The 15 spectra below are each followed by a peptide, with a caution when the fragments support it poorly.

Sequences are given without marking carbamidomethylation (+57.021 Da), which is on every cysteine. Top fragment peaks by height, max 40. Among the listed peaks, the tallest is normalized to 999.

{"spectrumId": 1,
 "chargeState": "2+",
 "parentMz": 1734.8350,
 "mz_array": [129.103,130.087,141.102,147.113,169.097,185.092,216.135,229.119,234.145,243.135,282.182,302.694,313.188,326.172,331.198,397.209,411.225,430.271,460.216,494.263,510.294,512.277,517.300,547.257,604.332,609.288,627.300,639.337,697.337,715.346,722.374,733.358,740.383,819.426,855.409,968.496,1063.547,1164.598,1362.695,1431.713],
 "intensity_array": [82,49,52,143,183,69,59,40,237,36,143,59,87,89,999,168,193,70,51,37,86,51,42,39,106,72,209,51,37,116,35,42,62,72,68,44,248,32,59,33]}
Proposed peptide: DLPALETDLGSGAIDSSALIS[Phospho]PTTPFSQSSVPSK, probability 0.85
Peak assignments: y3 = 331.198, y10 = 1063.547, y2 = 234.145, int. PALETD = 627.300, int. PALE = 411.225, int. PA = 169.097, b4 = 397.209, y1 = 147.113, int. LPA = 282.182, y6 = 604.332, b3 = 326.172, y3-18 = 313.188, b5 = 510.294, y1-18 = 129.103, y8 = 819.426, y4 = 430.271, int. PS = 185.092, b8 = 855.409, b7 = 740.383, y13 = 1362.695, y2-18 = 216.135, int. PA-28 = 141.102, b6 = 639.337, int. PALET = 512.277, int. PFSQ = 460.216, y1-17 = 130.087, b9 = 968.496, y5 = 517.300, b2 = 229.119, int. PFSQS = 547.257, int. LE = 243.135, b7-18 = 722.374, y14-98 = 1431.713, y11 = 1164.598

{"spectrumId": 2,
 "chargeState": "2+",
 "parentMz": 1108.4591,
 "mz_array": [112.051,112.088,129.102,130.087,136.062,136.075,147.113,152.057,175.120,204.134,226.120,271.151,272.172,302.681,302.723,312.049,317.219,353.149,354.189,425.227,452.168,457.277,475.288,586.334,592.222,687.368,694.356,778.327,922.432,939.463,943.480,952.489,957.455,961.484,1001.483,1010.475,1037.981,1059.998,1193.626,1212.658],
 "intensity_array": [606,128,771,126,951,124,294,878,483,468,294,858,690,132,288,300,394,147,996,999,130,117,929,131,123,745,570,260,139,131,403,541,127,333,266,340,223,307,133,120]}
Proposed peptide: RNT[Phospho]AS[Phospho]SVATLS[Phospho]SNPDGTLGK, probability 0.20; or RNT[Phospho]AS[Phospho]SVAT[Phospho]LSSNPDGTLGK, probability 0.20; or RNT[Phospho]AS[Phospho]SVATLSS[Phospho]NPDGTLGK, probability 0.20; or RNT[Phospho]ASS[Phospho]VATLS[Phospho]SNPDGTLGK, probability 0.10
Localization is not certain.
Peak assignments under the best match: b4-98 = 425.227, b3-98 = 354.189, y5 = 475.288, b2 = 271.151, y1-18 = 129.102, y7 = 687.368, y2 = 204.134, y3 = 317.219, y1 = 147.113, b7-98 = 778.327, b3 = 452.168, imm R-17 = 112.088, y10-98 = 957.455, y1-17 = 130.087, b5-98 = 592.222, y5-18 = 457.277

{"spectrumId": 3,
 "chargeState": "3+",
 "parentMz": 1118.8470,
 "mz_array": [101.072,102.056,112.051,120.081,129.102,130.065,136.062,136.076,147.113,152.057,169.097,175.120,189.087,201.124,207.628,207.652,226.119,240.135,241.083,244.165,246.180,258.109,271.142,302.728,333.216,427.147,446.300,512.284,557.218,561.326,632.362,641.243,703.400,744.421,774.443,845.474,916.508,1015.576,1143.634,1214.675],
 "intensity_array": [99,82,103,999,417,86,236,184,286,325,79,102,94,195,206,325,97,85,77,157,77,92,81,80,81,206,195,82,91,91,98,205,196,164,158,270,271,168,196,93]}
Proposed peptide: no peptide assigned

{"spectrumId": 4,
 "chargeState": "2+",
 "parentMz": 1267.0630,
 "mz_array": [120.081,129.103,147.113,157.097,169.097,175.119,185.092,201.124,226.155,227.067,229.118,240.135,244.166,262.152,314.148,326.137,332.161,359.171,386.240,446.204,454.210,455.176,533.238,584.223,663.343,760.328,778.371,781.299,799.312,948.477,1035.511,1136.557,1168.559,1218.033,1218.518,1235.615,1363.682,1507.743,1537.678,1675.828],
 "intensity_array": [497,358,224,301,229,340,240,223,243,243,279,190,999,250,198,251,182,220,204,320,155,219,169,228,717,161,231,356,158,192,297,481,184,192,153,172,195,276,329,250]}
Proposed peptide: SPFNSSAS[Phospho]PAGSGAVTSGLDSSNLSR, probability 0.80; or SPFNSS[Phospho]ASPAGSGAVTSGLDSSNLSR, probability 0.15
Localization is not certain.
Peak assignments under the best match: y6 = 663.343, imm F = 120.081, y11 = 1136.557, y1 = 175.119, b4 = 446.204, a2 = 157.097, y10 = 1035.511, int. LD = 229.118, y16 = 1507.743, y2 = 262.152, y18 = 1675.828, b2 = 185.092, y7 = 778.371, int. PA = 169.097, int. VT = 201.124, int. PFN = 359.171, b3-18 = 314.148, y14 = 1363.682, y9 = 948.477, b3 = 332.161, y12 = 1235.615, b5 = 533.238, b8-98 = 760.328

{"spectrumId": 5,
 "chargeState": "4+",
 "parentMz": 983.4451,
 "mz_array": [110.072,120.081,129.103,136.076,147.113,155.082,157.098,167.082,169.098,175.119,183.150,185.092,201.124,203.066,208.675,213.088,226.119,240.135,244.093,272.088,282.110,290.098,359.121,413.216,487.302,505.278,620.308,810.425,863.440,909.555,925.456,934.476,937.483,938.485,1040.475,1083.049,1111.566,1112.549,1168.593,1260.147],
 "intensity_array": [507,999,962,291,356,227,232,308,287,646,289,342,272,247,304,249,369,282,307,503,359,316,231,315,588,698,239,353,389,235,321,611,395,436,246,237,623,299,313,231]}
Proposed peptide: no confident match

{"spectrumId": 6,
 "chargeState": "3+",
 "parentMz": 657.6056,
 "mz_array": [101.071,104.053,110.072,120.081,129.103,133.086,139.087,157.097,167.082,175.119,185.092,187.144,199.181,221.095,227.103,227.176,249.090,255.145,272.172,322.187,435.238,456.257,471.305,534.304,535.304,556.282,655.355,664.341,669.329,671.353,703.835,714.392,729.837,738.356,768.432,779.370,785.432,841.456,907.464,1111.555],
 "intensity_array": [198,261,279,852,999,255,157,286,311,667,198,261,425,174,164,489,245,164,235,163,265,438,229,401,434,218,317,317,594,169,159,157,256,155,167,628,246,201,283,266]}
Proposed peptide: M[Oxidation]TMSS[Phospho]PEGFKDENVFR, probability 0.80; or MTM[Oxidation]SS[Phospho]PEGFKDENVFR, probability 0.10
Localization is not certain.
Peak assignments under the best match: imm F = 120.081, y1 = 175.119, y6 = 779.370, y11(2+) = 669.329, y4 = 535.304, y5 = 664.341, y7 = 907.464, y9 = 1111.555, imm M = 104.053, b2 = 249.090, y9(2+) = 556.282, b2-64 = 185.092, a2 = 221.095, int. PE = 227.103, y2 = 322.187, y12-98(2+) = 703.835

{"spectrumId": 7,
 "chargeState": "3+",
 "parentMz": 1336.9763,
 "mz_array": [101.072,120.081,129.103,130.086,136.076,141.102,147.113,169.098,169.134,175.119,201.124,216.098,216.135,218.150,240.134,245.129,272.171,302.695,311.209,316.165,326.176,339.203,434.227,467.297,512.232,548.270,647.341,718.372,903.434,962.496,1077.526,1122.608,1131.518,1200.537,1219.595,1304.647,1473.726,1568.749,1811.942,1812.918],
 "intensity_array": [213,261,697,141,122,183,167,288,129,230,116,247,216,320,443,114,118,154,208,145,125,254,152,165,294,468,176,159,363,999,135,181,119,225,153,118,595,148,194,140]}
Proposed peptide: none found

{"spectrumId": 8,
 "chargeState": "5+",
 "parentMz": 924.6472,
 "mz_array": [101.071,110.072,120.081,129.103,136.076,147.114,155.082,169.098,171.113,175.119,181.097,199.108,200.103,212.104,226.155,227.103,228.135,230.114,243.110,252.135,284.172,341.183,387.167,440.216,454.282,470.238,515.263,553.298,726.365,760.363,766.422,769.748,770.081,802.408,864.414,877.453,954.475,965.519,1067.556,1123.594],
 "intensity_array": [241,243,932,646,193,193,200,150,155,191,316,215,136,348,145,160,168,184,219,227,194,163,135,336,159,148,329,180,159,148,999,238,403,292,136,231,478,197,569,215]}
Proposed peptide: unidentified

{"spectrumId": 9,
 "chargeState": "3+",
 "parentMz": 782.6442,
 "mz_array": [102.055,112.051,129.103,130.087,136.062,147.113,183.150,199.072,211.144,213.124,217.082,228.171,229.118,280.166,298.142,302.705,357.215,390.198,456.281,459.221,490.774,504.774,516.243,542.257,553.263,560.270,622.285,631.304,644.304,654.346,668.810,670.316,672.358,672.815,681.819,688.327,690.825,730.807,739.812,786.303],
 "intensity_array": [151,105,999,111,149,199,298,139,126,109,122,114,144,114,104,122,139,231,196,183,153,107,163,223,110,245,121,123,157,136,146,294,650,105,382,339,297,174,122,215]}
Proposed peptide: KVEVSEPLS[Phospho]GSES[Phospho]AGATS[Phospho]GGEK, probability 0.40; or KVEVSEPLS[Phospho]GS[Phospho]ESAGATS[Phospho]GGEK, probability 0.35; or KVEVSEPLSGS[Phospho]ES[Phospho]AGATS[Phospho]GGEK, probability 0.10
Localization is not certain.
Peak assignments under the best match: y1-18 = 129.103, b6 = 672.358, y8-98 = 688.327, y6-98 = 560.270, y4 = 390.198, y8 = 786.303, y1 = 147.113, b4 = 456.281, y5-98 = 459.221, b9-18(2+) = 516.243, imm E = 102.055, int. VE = 229.118, int. SE-18 = 199.072, b3 = 357.215, b6-18 = 654.346, b2-17 = 211.144, y7-98 = 631.304, int. SE = 217.082, b2 = 228.171, y1-17 = 130.087, b10-98(2+) = 504.774

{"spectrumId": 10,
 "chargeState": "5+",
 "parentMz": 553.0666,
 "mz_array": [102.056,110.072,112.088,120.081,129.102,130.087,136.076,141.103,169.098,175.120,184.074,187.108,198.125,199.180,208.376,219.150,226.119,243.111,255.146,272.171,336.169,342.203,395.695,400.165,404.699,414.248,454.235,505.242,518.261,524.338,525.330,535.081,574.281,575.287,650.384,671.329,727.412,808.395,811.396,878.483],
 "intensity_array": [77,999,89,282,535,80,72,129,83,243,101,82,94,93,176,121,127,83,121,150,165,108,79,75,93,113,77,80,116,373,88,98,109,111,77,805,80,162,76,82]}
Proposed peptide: no confident match

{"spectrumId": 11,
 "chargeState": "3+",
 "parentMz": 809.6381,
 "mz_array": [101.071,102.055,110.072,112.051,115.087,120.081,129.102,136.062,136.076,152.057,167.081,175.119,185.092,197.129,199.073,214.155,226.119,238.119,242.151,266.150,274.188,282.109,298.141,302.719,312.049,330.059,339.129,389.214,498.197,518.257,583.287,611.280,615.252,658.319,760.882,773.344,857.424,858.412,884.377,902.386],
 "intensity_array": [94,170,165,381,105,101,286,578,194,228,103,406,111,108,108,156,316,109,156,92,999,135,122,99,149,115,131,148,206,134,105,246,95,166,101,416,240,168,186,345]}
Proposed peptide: no confident match

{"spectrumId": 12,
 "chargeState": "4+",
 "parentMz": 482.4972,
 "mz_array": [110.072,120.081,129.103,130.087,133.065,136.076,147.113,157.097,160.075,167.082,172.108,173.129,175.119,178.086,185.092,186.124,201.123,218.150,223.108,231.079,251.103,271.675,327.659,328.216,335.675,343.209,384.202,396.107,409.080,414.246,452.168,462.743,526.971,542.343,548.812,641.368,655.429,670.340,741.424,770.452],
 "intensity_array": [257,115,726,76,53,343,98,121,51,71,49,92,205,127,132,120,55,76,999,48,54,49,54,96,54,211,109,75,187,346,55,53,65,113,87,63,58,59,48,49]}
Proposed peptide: SYPSLGKS[Phospho]KEDLKAPAR, probability 0.95
Peak assignments: a2 = 223.108, y4 = 414.246, imm Y = 136.076, y3 = 343.209, y1 = 175.119, int. PS = 185.092, int. PS-28 = 157.097, int. GK = 186.124, y5 = 542.343, y6(2+) = 328.216, int. SL-28 = 173.129, y10-98(2+) = 548.812, int. PS-18 = 167.082, y12-98(2+) = 641.368, y6 = 655.429, int. SL = 201.123, b2 = 251.103, y3(2+) = 172.108, y7 = 770.452, y5(2+) = 271.675, y14-98(2+) = 741.424

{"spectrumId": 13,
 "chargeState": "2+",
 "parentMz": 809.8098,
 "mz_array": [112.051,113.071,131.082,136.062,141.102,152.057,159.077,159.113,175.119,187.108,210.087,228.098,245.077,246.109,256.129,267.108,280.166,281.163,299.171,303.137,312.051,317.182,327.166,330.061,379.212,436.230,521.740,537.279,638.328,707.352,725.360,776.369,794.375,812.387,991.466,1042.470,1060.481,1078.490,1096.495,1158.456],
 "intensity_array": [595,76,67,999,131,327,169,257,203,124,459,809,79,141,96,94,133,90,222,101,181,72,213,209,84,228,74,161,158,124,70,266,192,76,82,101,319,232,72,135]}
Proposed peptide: ASS[Phospho]VSS[Phospho]QSSTTGGFR, probability 0.25; or ASSVS[Phospho]S[Phospho]QSSTTGGFR, probability 0.20; or ASS[Phospho]VS[Phospho]SQSSTTGGFR, probability 0.15; or ASSVS[Phospho]SQS[Phospho]STTGGFR, probability 0.10
Localization is not certain.
Peak assignments under the best match: b3-98 = 228.098, y4 = 436.230, b4-98 = 327.166, y1 = 175.119, y8-18 = 794.375, b2 = 159.077, y5 = 537.279, y6 = 638.328, y7-18 = 707.352, y3 = 379.212, y8 = 812.387, y11-98 = 1096.495, y7 = 725.360, a2 = 131.082

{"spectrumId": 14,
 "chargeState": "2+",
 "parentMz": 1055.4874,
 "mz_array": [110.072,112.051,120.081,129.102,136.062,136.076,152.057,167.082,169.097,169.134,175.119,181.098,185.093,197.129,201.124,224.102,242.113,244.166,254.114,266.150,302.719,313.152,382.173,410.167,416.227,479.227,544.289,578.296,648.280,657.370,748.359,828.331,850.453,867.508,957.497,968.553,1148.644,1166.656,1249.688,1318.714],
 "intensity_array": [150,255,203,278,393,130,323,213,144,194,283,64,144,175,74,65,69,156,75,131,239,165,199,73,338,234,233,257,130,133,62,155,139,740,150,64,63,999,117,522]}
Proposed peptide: VPS[Phospho]PSGAST[Phospho]PTTPLLQGPSR, probability 0.80; or VPS[Phospho]PSGAS[Phospho]TPTTPLLQGPSR, probability 0.05; or VPSPS[Phospho]GAST[Phospho]PTTPLLQGPSR, probability 0.05
Localization is not certain.
Peak assignments under the best match: y11 = 1166.656, y8 = 867.508, y4 = 416.227, y1 = 175.119, b7-98 = 578.296, y5 = 544.289, int. PS-18 = 167.082, a2 = 169.134, b2 = 197.129, int. PSGA = 313.152, int. PS = 185.093, y6 = 657.370, b3-98 = 266.150, y12-98 = 1249.688, int. PSG = 242.113, int. PSG-18 = 224.102, y9 = 968.553, y11-18 = 1148.644

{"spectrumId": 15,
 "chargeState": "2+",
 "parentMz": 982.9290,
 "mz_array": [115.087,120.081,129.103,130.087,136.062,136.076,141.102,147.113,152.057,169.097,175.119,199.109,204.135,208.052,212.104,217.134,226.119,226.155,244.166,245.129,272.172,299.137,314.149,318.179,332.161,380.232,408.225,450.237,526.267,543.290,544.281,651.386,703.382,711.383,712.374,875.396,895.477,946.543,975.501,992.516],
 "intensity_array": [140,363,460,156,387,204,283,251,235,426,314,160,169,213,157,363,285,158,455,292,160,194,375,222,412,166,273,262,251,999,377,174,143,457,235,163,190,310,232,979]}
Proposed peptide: not identified

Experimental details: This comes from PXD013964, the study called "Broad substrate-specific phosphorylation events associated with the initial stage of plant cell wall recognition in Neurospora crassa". Sample source (organism): Neurospora crassa. Instrument for these spectra: Q Exactive.